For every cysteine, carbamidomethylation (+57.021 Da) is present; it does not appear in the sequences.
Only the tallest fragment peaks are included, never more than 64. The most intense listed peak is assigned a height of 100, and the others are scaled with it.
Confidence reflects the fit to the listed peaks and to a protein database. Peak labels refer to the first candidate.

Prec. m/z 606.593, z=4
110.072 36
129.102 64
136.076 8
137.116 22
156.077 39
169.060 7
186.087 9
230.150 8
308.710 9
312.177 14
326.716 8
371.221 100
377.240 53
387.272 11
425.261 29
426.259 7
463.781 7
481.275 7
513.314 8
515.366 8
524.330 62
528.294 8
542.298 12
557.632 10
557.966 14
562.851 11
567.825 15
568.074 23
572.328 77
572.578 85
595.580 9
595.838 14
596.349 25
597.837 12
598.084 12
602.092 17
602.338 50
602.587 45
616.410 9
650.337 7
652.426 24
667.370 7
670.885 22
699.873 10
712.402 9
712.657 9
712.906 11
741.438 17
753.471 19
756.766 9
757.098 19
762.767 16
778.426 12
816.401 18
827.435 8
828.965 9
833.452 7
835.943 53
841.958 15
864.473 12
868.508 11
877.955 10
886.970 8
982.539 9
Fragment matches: 156.077 -> y1, 312.177 -> y2, 425.261 -> y3, 524.330 -> y4, 652.426 -> y5, 326.716 -> y5²⁺, 753.471 -> y6, 377.240 -> y6²⁺, 982.539 -> y8, 542.298 -> y9²⁺, 650.337 -> y11²⁺, 699.873 -> y12²⁺, 841.958 -> y15²⁺, 741.438 -> b6, 371.221 -> b6²⁺, 463.781 -> b8²⁺, 513.314 -> b9²⁺, 562.851 -> b10²⁺, 670.885 -> b12²⁺, 481.275 -> b13³⁺, 778.426 -> b14²⁺, 835.943 -> b15²⁺, 557.632 -> b15³⁺, 756.766 -> b20³⁺, 833.452 -> y15-NH3²⁺, 712.402 -> b13-H2O²⁺, 827.435 -> b15-NH3²⁺, 877.955 -> b16-NH3²⁺, 602.092 -> parent-H2O⁴⁺, 602.338 -> parent-NH3⁴⁺, 230.150 -> int(TK), 110.072 -> Imm-H, 557.966 -> b15³⁺ M+1, 602.587 -> parent-NH3⁴⁺ M+1, 712.906 -> b13-H2O²⁺ M+1, 757.098 -> b20³⁺ M+1
Proposed peptide: TRRIVDGKVVSETNDTKVLRH
ID confidence: confident
Chemical formula: C102H179N35O33
Cleavages seen: 13 of 20
Protein match: Keratin, type I cytoskeletal 18 (KRT18, P05783)
Residues: 410-430
Organism: Homo sapiens
Observed mass: 2422.343 Da

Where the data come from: Organism of origin: Homo sapiens. Conditions of this sample: strain: MCF-7; material: cell lysate; method: SILAC, Q Exactive; silac pair: MCF-7 vs MCF-7 control. The technique used to fragment the peptides was HCD.